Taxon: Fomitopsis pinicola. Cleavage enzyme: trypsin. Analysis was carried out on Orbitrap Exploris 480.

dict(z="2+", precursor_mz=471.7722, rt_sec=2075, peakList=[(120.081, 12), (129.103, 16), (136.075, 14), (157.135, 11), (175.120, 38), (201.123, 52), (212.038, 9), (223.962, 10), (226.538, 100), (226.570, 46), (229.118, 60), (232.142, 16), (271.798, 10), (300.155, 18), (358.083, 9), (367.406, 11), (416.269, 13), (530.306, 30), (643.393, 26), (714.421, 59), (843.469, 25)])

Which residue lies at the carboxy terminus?
Arginine, written R.

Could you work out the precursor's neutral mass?
From (m/z − 1.00728) × 2 we get 941.530 Da.

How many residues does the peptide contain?
9 residues in total.

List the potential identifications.
VEALNAIGR (99%)

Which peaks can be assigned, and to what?
y1+ (175.120), y2+ (232.142), y4+ (416.269), y5+ (530.306), y6+ (643.393), y7+ (714.421), y8+ (843.469), b2+ (229.118), b3+ (300.155), a2+ (201.123)

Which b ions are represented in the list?
b2 and b3.

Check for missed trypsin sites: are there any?
Zero missed sites.

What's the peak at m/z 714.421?
Peak at m/z 714.421, assigned y7+: the last 7 residues (ALNAIGR), charge 1+.